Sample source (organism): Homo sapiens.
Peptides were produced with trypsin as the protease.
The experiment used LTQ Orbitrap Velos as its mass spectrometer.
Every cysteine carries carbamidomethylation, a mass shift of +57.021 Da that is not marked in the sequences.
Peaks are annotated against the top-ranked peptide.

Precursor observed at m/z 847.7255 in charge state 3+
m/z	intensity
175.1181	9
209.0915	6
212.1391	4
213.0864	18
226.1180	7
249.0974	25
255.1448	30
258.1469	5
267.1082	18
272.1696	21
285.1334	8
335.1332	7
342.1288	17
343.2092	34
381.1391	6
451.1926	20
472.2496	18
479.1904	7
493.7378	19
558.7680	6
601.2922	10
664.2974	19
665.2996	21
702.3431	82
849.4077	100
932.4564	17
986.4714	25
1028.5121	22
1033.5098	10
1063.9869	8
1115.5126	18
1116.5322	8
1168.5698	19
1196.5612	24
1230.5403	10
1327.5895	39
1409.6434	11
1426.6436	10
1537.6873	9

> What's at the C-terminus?
Arginine, i.e. R.

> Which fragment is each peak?
175.12,y1
272.17,y2
343.21,y3
472.25,y4
601.29,y5
702.34,y6
849.41,y7
986.47,y8
493.74,y8^2+
1115.51,y9
1230.54,y10
1327.59,y11
664.30,y11^2+
1426.64,b13
255.14,y2-NH3
209.09,b2-H2O
381.14,b4-H2O
665.30,b6-H2O
932.46,b9-H2O
1033.51,b10-H2O
1196.56,b11-H2O
1409.64,b13-NH3
1537.69,b14-H2O
213.09,int. PD
249.10,int. EH-H2O
267.11,int. EH
285.13,int. HF
342.13,int. PDE
479.19,int. PDEH

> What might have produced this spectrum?
EPGDQRPLGTYPDEHFTEEAPR
How sure: 99%

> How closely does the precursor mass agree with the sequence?
The error is -0.8 ppm, given a calculated m/z of 847.7262.